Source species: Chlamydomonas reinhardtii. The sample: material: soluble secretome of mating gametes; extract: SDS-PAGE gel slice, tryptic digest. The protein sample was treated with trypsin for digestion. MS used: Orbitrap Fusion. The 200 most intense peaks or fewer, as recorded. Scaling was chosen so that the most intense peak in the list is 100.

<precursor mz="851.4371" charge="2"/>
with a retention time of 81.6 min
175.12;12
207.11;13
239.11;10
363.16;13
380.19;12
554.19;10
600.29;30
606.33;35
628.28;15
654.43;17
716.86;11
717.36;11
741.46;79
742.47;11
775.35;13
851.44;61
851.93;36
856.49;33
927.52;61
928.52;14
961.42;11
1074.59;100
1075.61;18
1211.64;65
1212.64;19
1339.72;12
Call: AYQQHFADSPVAVLR
Assignment confidence: secure, 99%
Alternative assignments: none found
Modifications: none
Monoisotopic mass: 1700.8635 Da
Mass error: -2.2 ppm
Matched intensity: 76%
Bond coverage: 8 of 14
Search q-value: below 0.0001
Protein match: glutamate synthase (ferredoxin) (CHLRE_12g514050v5, A0A2K3D3L7)
Precursor neutral mass: 1700.860 Da
Peaks accounted for: 175.12 is y1, 207.11 is a2, 363.16 is b3, 600.29 is a5, 606.33 is y11²⁺, 628.28 is b5, 654.43 is y6, 741.46 is y7, 742.47 is y7+i, 775.35 is b6, 856.49 is y8, 927.52 is y9, 928.52 is y9+i, 961.42 is b8, 1074.59 is y10, 1211.64 is y11, 1212.64 is y11+i, 1339.72 is y12